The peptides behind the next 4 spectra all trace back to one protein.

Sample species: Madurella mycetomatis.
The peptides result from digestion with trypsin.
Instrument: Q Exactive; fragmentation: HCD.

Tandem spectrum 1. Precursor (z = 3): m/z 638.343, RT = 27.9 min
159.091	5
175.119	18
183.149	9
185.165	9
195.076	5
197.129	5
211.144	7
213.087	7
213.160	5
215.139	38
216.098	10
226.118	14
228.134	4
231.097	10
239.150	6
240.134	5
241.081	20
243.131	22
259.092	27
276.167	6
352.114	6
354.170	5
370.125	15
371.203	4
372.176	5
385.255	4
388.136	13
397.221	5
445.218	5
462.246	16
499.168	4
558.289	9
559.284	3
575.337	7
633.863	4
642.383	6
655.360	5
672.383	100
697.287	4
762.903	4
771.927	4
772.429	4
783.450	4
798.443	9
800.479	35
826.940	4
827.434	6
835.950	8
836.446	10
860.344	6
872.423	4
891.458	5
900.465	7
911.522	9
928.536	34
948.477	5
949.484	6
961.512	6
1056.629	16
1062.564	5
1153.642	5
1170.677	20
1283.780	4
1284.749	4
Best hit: IEEEELNKQKPIWTR - 99%
Marked peaks: [(159.091, "Imm-W"), (175.119, "y1+"), (183.149, "internal PI-CO"), (211.144, "internal PI"), (215.139, "a2+"), (228.134, "internal LN"), (231.097, "internal EE-CO"), (241.081, "internal EE-H2O"), (243.131, "b2+"), (259.092, "internal EE"), (276.167, "y2+"), (354.170, "b3-H2O+"), (370.125, "internal EEE-H2O"), (371.203, "internal NKQ"), (372.176, "b3+"), (385.255, "internal KQK"), (388.136, "internal EEE"), (397.221, "internal PIW"), (445.218, "y3-NH3+"), (462.246, "y3+"), (575.337, "y4+"), (633.863, "y10-NH3++"), (642.383, "y10++"), (655.360, "y5-NH3+"), (672.383, "y5+"), (783.450, "y6-NH3+"), (800.479, "y6+"), (826.940, "y13-H2O++"), (827.434, "y13-NH3++"), (835.950, "y13++"), (836.446, "y13++ isotope"), (891.458, "y14-H2O++"), (900.465, "y14++"), (928.536, "y7+"), (1056.629, "y8+"), (1153.642, "y9-NH3+"), (1170.677, "y9+")]

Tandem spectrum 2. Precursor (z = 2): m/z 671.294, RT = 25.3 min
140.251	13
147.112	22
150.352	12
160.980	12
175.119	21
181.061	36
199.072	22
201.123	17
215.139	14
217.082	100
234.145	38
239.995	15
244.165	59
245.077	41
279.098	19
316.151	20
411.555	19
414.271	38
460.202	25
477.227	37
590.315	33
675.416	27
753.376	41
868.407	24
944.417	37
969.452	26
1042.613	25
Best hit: DEQTDYLNESK - 99%
Marked peaks: [(147.112, "y1+"), (217.082, "a2+"), (234.145, "y2+"), (245.077, "b2+"), (279.098, "internal DY"), (460.202, "y4-NH3+"), (477.227, "y4+"), (590.315, "y5+"), (753.376, "y6+"), (868.407, "y7+"), (969.452, "y8+")]

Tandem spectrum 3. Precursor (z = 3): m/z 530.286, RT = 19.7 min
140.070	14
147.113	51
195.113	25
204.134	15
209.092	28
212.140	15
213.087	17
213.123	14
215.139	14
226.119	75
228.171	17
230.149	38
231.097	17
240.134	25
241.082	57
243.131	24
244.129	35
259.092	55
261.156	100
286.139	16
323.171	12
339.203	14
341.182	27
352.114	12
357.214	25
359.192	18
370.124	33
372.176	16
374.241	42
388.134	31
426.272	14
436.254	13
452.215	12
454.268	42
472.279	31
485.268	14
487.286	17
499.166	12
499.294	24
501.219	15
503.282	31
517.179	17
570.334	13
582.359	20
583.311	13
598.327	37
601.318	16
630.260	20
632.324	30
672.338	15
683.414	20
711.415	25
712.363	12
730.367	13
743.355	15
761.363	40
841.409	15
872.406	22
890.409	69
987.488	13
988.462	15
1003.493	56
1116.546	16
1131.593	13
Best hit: VKETKIEEEELNK - 99%
Marked peaks: [(147.113, "y1+"), (228.171, "b2+"), (244.129, "y2-NH3+"), (261.156, "y2+"), (339.203, "b3-H2O+"), (341.182, "internal KET-H2O"), (357.214, "b3+"), (359.192, "internal KET"), (370.124, "internal EEE-H2O"), (372.176, "internal IEE"), (374.241, "y3+"), (388.134, "internal EEE"), (472.279, "internal ETKI"), (485.268, "y4-H2O+"), (487.286, "internal KETK"), (501.219, "internal IEEE"), (503.282, "y4+"), (517.179, "internal EEEE"), (632.324, "y5+"), (672.338, "y11-H2O++"), (743.355, "y6-H2O+"), (761.363, "y6+"), (872.406, "y7-H2O+"), (890.409, "y7+"), (1003.493, "y8+"), (1131.593, "y9+")]

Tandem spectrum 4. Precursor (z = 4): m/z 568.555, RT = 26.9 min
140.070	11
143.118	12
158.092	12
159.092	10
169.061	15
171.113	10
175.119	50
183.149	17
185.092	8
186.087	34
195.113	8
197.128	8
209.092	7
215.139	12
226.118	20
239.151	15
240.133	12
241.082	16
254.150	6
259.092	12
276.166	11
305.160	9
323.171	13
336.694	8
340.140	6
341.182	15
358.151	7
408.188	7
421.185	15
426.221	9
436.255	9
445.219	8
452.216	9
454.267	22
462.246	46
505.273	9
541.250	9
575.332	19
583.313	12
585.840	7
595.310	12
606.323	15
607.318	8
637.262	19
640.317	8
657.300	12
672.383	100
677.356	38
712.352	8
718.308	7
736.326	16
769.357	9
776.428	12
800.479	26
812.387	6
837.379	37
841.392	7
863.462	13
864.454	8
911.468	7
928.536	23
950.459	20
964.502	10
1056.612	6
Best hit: ETKIEEEELNKQKPIWTR - 99%
Marked peaks: [(158.092, "y1-NH3+"), (159.092, "Imm-W"), (175.119, "y1+"), (276.166, "y2+"), (336.694, "y5++"), (341.182, "b3-H2O+"), (445.219, "y3-NH3+"), (454.267, "b4-H2O+"), (462.246, "y3+"), (575.332, "y4+"), (583.313, "b5-H2O+"), (585.840, "y9++"), (672.383, "y5+"), (712.352, "b6-H2O+"), (800.479, "y6+"), (841.392, "b7-H2O+"), (928.536, "y7+")]
Probable second peptide in the scan: HGYIGEFEEVDNHR/3 at m/z 567.93, with b3+ 358.151, y3+ 426.221, y4+ 541.250, y5+ 640.317, b6+ 657.300, y6+ 769.357

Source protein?
Heat shock protein 90 (MMYC01_207924, A0A175VT02).

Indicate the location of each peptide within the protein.
DEQTDYLNESK (178-188), VKETKIEEEELNK (254-266), ETKIEEEELNKQKPIWTR (256-273), IEEEELNKQKPIWTR (259-273).

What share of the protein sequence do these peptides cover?
The sequence coverage is 31 of 703 residues, equal to 4%.